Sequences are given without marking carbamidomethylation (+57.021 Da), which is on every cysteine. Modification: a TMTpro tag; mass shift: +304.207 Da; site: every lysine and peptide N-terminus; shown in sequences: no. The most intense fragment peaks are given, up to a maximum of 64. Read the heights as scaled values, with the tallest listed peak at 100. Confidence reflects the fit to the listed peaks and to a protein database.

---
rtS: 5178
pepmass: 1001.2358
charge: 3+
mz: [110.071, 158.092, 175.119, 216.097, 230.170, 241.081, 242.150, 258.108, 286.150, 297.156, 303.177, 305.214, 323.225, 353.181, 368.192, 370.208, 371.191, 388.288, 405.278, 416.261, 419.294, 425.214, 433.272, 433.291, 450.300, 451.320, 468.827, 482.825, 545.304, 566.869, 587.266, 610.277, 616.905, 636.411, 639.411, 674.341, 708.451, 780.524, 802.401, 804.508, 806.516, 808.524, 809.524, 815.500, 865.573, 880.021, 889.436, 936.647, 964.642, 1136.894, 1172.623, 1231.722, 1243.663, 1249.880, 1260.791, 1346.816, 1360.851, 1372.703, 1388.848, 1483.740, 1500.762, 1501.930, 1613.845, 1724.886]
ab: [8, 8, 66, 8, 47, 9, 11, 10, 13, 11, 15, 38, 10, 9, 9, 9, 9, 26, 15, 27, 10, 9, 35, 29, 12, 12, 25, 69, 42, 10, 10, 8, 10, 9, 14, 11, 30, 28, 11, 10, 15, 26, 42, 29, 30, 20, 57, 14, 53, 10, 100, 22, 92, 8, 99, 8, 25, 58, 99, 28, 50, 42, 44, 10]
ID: QKVPAQQLQEAGILSQEELQR (confident, 99%)
Modifications: only the fixed ones
Calculated mass: 3000.6853 Da
Precursor error: +0.1 ppm
Intensity explained: 76%
Source protein: Plectin (Plec, Q9QXS1)
Residues: 2795-2815
Neutral mass: 3000.686 Da
Order taken from the database: P4-A5, G12-L14
Ions assigned: y1-NH3 (158.092), y1 (175.119), int. SQ (216.097), int. QL (242.150), int. QE (258.108), y2-NH3 (286.150), int. PAQ (297.156), y2 (303.177), tag ion (305.214), int. LQE-H2O (353.181), int. QQL (370.208), int. LQE (371.191), a1 (405.278), y3 (416.261), int. PAQQ (425.214), b1 (433.272), b2++ (433.291), b3++ (482.825), y4 (545.304), b5++ (566.869), y5 (674.341), y6 (802.401), b9++ (815.500), b2 (865.573), b10++ (880.021), y7 (889.436), a3 (936.647), b3 (964.642), y10 (1172.623), y11 (1243.663), b6 (1260.791), a7 (1360.851), y12 (1372.703), b7 (1388.848), y13-NH3 (1483.740), y13 (1500.762), b8 (1501.930), y14 (1613.845), y15-NH3 (1724.886)

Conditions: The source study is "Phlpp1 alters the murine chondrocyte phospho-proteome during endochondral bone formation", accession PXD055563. Sample source (organism): Mus musculus. Sample details: material: chondrocytes; extract: total protein (unenriched); fraction: 05. Cleavage enzyme: trypsin. Run on Orbitrap Fusion Lumos.